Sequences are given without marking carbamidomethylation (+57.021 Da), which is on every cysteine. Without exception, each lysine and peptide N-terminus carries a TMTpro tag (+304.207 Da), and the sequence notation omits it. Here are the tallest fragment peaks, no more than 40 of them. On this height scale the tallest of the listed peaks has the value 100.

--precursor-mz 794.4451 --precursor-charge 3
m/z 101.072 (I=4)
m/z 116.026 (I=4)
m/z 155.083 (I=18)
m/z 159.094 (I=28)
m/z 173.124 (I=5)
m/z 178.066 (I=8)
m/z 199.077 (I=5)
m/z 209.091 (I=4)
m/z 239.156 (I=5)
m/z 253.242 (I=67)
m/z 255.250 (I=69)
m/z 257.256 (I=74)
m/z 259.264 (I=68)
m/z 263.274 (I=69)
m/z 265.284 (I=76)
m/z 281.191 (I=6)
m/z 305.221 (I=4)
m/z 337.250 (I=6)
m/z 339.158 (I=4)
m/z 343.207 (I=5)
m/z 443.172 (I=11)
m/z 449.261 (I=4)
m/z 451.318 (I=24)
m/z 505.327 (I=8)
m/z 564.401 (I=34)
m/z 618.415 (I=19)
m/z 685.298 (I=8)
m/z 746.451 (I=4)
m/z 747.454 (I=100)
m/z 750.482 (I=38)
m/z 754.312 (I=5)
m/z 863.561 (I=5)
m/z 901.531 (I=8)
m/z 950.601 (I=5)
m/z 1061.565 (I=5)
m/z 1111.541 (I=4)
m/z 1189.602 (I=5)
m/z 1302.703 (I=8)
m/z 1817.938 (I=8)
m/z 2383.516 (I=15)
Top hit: SLLEPGCQLESLWIK
ID confidence: 99%
Theoretical neutral mass: 2380.3321 Da
Precursor mass error: -7.8 ppm
Share of listed intensity explained: 38%
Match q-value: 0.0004
Cleavage: one end was not made by the enzyme
Stretches of unproven order: S1-L2, P5-G6
Peak assignments:
b(4): 747.454
y(3): 750.482
y(2): 564.401
imm. W: 159.094
y(1): 451.318
b(3): 618.415
int PGCQ: 443.172
b(6): 901.531
b(13): 1817.938
b(2): 505.327
b(9): 1302.703
int PGCQLE: 685.298
b(7): 1061.565
b(8): 1189.602
y(5): 950.601
y(4): 863.561
imm. Q: 101.072

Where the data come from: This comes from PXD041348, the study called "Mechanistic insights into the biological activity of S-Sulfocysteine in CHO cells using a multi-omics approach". Source organism: Cricetulus griseus. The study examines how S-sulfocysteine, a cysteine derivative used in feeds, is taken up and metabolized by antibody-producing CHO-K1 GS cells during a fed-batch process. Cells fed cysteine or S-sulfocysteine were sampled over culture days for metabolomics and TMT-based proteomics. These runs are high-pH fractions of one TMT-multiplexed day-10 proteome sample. The sample was digested using trypsin. Analysis was carried out on timsTOF Pro.